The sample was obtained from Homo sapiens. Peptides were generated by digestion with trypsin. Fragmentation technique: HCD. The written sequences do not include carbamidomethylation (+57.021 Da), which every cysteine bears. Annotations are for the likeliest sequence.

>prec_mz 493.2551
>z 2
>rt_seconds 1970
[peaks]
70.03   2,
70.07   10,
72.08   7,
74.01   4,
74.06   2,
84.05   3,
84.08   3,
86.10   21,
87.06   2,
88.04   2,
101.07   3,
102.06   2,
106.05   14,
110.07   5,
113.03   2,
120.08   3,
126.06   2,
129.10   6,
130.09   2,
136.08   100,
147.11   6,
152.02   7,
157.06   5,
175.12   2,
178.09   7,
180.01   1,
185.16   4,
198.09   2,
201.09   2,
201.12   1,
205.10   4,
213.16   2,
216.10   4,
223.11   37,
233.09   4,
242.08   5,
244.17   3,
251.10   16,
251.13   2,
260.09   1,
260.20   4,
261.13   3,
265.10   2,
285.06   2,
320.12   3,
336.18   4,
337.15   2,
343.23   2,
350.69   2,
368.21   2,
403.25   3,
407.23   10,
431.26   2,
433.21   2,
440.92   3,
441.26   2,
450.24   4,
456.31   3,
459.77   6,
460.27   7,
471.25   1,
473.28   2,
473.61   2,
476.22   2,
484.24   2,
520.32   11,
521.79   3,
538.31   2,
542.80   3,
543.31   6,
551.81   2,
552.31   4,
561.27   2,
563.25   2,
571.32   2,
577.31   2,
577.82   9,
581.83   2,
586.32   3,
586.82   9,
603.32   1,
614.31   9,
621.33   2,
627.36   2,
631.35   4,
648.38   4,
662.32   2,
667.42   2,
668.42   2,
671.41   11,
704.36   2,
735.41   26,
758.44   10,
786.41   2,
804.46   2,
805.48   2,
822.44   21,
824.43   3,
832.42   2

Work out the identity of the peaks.
y1 147.11; y2 260.20; y3 407.23; y4 520.32; y5 648.38; y6 735.41; y6^2+ 368.21; y7 822.44; b2 251.10; y1-H2O 129.10; y1-NH3 130.09; y3-CH4SO 343.23; y5-NH3 631.35; y6-CH4SO 671.41; y7-CH4SO 758.44; b2-H2O 233.09; b3-H2O 320.12; b5-H2O 561.27; a2 223.11; int(SQ-H2O) 198.09; int(SQ) 216.10; int(IM(ox)) 261.13; imm(Q-NH3) 84.05; imm(K-NH3) 84.08; imm(L/I) 86.10; imm(Q) 101.07; imm(Y) 136.08

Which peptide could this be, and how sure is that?
YSSQIM(ox)LK (0.99)

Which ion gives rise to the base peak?
For m/z 136.08, the assignment is imm(Y): the immonium ion of tyrosine.

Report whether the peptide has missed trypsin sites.
None were missed.

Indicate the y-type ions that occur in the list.
y1, y2, y3, y4, y5, y6 and y7.